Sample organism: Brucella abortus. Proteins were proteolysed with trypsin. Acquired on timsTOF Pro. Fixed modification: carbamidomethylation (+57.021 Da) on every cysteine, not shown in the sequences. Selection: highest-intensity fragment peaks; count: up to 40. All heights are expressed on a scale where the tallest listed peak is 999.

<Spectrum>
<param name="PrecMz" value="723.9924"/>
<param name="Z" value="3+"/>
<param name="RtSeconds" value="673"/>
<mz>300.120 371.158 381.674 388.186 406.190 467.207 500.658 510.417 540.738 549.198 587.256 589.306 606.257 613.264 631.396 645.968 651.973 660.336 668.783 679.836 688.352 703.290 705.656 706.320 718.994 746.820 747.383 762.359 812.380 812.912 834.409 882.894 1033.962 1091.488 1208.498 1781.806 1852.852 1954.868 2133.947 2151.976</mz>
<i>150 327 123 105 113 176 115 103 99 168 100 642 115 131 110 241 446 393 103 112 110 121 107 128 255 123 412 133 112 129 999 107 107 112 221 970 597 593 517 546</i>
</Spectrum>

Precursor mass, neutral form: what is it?
In daltons, 2168.955, from (m/z − 1.00728) × 3.

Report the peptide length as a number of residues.
The peptide has 19 residues.

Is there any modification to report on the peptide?
Yes, the peptide has oxidation on M7.

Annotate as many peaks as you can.
589.306 = y(5); 660.336 = y(6); 747.383 = y(7); 834.409 = y(8); 1091.488 = y(10); 1781.806 = y(15); 1852.852 = y(16); 549.198 = b(5); 1208.498 = b(10); 668.783 = b(11)^2; 679.836 = y(12)-17^2; 882.894 = y(15)-17^2; 300.120 = b(3)-18; 371.158 = b(4)-18; 467.207 = b(8)-18^2; 703.290 = b(12)-18^2; 746.820 = b(13)-18^2; 388.186 = internal SAQT

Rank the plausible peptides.
DTTACVM[Oxidation]RQEQSSAQTGQR
Probability correct: 0.99

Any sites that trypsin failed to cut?
Count: 1. Location: after R8.

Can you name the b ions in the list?
b5, b10 and b11.

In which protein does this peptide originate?
Invasion protein B homolog BruAb1_0366 (BruAb1_0366, Q57F20), residues 49 to 67.